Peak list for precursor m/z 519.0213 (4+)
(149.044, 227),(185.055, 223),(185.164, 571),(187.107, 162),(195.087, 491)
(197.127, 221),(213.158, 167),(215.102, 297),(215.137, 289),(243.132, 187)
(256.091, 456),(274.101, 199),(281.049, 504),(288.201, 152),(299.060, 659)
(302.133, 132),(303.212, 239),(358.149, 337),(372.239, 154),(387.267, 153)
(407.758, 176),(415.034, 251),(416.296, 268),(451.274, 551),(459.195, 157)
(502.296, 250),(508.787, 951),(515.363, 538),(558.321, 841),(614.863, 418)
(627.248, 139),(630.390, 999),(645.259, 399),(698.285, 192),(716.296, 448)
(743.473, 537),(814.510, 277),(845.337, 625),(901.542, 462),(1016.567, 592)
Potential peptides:
1) GHYTEGAELVDSALDVIRK | 99%
Chemical formula: C90H145N25O31
Calculated monoisotopic mass: 2072.0538 Da
Error: +1.1 ppm
Share of listed intensity explained: 82%
Cleavages seen: 15 of 18
Matched peaks: {"303.212": "y2", "416.296": "y3", "515.363": "y4", "630.390": "y5", "743.473": "y6", "372.239": "y6 2+", "814.510": "y7", "407.758": "y7 2+", "901.542": "y8", "451.274": "y8 2+", "1016.567": "y9", "508.787": "y9 2+", "558.321": "y10 2+", "614.863": "y11 2+", "195.087": "b2", "358.149": "b3", "459.195": "b4", "645.259": "b6", "716.296": "b7", "845.337": "b8", "627.248": "b6-H2O", "698.285": "b7-H2O", "185.164": "int LV-CO", "187.107": "int VD-CO", "213.158": "int LV", "215.102": "int VD", "215.137": "int EL-CO", "243.132": "int EL", "256.091": "int DSA-H2O", "274.101": "int DSA", "302.133": "int VDS"}

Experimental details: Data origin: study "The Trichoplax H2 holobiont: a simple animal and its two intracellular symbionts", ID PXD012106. organism=Trichoplax sp. H2. Recorded for this sample: material: whole animals. Proteins were digested with trypsin. The spectra come from Q Exactive, and fragmentation was by HCD.